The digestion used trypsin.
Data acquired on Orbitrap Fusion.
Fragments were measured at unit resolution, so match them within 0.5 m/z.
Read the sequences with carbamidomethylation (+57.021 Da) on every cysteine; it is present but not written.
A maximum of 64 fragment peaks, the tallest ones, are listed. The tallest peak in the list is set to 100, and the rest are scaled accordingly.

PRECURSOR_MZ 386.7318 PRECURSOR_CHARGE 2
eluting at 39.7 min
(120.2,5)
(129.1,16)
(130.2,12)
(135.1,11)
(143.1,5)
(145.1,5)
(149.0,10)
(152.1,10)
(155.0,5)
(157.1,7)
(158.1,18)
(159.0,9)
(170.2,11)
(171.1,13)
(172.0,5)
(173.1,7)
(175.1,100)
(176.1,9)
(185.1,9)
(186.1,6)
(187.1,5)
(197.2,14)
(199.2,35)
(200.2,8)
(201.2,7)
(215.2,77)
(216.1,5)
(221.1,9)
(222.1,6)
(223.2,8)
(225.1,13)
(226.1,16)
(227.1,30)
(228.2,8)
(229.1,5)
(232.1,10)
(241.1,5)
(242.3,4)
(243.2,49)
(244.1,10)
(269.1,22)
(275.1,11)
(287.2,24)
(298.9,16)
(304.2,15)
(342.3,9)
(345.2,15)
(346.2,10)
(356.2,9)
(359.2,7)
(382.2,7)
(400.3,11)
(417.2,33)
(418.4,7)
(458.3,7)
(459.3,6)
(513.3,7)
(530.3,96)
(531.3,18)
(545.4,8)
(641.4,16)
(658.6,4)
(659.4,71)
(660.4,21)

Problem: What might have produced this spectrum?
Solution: IELAAKQ (confidence 99%)

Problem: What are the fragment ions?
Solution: 275.1 y(2), 417.2 y(4), 530.3 y(5), 659.4 y(6), 243.2 b(2), 356.2 b(3), 129.1 y(1)-H2O, 400.3 y(4)-NH3, 513.3 y(5)-NH3, 641.4 y(6)-H2O, 225.1 b(2)-H2O, 215.2 a(2), 418.4 y(4) iso1, 531.3 y(5) iso1, 660.4 y(6) iso1

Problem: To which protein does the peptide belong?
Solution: Transcriptional regulator, AraC family (MSMEI_1993, I7G734), residues 146 to 152.

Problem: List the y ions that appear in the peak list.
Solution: y2, y4, y5 and y6.